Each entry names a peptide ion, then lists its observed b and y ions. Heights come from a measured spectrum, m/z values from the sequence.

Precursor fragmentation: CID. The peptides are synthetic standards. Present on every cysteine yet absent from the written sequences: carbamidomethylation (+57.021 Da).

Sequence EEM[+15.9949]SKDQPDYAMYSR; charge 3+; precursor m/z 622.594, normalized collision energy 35
{175.119, 2} y1
{213.111, 13} y3(2+)
{259.092, 3} b2
{262.151, 12} y2
{278.631, 9} y4(2+)
{311.131, 2} b5(2+)
{314.150, 9} y5(2+)
{395.681, 16} y6(2+)
{406.128, 4} b3
{425.214, 51} y3
{453.195, 2} y7(2+)
{481.200, 5} b8(2+)
{493.160, 13} b4
{501.721, 100} y8(2+)
{538.714, 9} b9(2+)
{556.255, 97} y4
{565.750, 18} y9(2+)
{627.292, 22} y5
{655.764, 12} b11(2+)
{687.311, 8} y11(2+)
{721.284, 6} b12(2+)
{730.827, 28} y12(2+)
{790.355, 33} y6
{802.816, 5} b13(2+)
{804.345, 10} y13(2+)
{846.332, 78} b14(2+)
{864.340, 10} b7
{868.866, 7} y14(2+)
{905.382, 10} y7
{961.393, 1} b8
{1002.435, 19} y8
{1130.494, 1} y9

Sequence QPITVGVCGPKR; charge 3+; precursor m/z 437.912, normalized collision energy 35
{152.111, 1} y2(2+)
{175.119, 2} y1
{200.637, 1} y3(2+)
{226.119, 1} b2
{229.148, 2} y4(2+)
{303.214, 1} y2
{309.163, 8} y5(2+)
{339.203, 1} b3
{358.697, 4} y6(2+)
{387.208, 100} y7(2+)
{400.267, 4} y3
{436.742, 1} y8(2+)
{440.250, 1} b4
{457.288, 8} y4
{487.266, 33} y9(2+)
{539.319, 1} b5
{543.808, 24} y10(2+)
{569.308, 3} b11(2+)
{592.334, 1} y11(2+)
{596.340, 1} b6
{617.319, 8} y5
{695.409, 1} b7
{716.387, 1} y6
{773.409, 1} y7
{855.439, 1} b8
{872.477, 1} y8
{912.461, 1} b9
{973.525, 1} y9
{1009.514, 1} b10

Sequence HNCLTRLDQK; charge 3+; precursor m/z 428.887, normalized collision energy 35
{138.089, 1} y2(2+)
{147.113, 1} y1
{252.109, 2} b2
{252.145, 2} y4(2+)
{263.116, 1} b4(2+)
{275.171, 10} y2
{313.639, 1} b5(2+)
{330.195, 1} y5(2+)
{390.198, 1} y3
{391.690, 1} b6(2+)
{412.140, 2} b3
{437.261, 1} y7(2+)
{448.232, 1} b7(2+)
{503.282, 1} y4
{505.745, 100} b8(2+)
{517.277, 2} y8(2+)
{525.224, 1} b4
{569.775, 7} b9(2+)
{574.298, 4} y9(2+)
{626.271, 1} b5
{659.383, 1} y5
{760.431, 1} y6
{782.373, 1} b6
{873.515, 2} y7
{895.457, 1} b7
{1010.484, 1} b8